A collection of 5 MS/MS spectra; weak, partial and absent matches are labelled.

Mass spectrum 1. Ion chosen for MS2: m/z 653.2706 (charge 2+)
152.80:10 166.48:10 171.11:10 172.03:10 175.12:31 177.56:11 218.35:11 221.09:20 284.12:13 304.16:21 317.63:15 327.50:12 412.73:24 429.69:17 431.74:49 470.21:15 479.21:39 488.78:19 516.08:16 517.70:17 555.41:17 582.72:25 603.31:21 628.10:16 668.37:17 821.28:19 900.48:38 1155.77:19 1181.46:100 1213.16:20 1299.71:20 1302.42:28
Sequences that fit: not identified

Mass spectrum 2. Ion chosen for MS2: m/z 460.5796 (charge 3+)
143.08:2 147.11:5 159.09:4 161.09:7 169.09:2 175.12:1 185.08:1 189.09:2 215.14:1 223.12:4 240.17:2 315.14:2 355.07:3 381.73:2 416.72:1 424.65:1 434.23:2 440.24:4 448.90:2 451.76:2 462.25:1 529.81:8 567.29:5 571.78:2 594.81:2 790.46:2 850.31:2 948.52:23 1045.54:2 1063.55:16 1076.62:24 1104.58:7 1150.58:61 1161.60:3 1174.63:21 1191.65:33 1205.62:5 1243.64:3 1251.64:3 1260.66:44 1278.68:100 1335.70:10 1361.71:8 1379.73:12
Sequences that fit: not identified

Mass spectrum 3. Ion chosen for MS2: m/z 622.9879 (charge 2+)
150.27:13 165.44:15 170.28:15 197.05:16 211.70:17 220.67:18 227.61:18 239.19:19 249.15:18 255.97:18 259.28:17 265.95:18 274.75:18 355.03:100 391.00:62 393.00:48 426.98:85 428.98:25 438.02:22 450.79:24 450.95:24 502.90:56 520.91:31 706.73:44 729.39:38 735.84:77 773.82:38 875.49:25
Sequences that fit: no confident match

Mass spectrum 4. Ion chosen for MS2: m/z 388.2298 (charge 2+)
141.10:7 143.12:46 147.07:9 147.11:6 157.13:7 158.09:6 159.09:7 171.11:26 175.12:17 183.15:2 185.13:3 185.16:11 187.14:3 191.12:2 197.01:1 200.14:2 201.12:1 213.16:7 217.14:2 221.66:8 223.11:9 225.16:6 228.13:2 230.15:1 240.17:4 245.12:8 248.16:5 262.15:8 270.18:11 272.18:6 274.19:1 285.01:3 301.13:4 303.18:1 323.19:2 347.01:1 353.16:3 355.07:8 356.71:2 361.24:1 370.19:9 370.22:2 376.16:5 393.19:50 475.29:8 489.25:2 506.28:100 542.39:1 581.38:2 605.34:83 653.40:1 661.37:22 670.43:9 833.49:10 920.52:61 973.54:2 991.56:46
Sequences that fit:
1. GLVLMSR (fairly confident, 85%)
PTMs: none | Chemical formula: C33H62N10O9S | Monoisotopic mass: 774.4422 Da | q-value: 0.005
Fragment assignments:
| m/z | ion |
|---|---|
| 175.12 | y1 |
| 262.15 | y2 |
| 393.19 | y3 |
| 506.28 | y4 |
| 605.34 | y5 |
| 303.18 | y5++ |
| 171.11 | b2 |
| 270.18 | b3 |
| 158.09 | y1-NH3 |
| 245.12 | y2-NH3 |
| 376.16 | y3-NH3 |
| 489.25 | y4-NH3 |
| 143.12 | a2 |
| 185.16 | internal-LV-CO |
| 213.16 | internal-LV |

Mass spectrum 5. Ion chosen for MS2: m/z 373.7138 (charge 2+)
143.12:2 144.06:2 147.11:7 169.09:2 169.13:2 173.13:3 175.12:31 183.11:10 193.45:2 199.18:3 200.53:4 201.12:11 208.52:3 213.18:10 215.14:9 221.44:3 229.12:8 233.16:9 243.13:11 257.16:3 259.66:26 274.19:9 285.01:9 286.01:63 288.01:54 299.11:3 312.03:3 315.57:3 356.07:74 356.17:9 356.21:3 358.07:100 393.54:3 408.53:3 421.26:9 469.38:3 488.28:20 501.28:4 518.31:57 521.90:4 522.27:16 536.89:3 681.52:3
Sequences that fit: no confident match

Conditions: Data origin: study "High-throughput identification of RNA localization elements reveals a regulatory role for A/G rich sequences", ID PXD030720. The sample originates from Mus musculus. Enzymatic digestion was performed using trypsin. Data were collected on Q Exactive HF. Processing: isotope clusters collapsed and converted to charge 1; other peaks left as measured.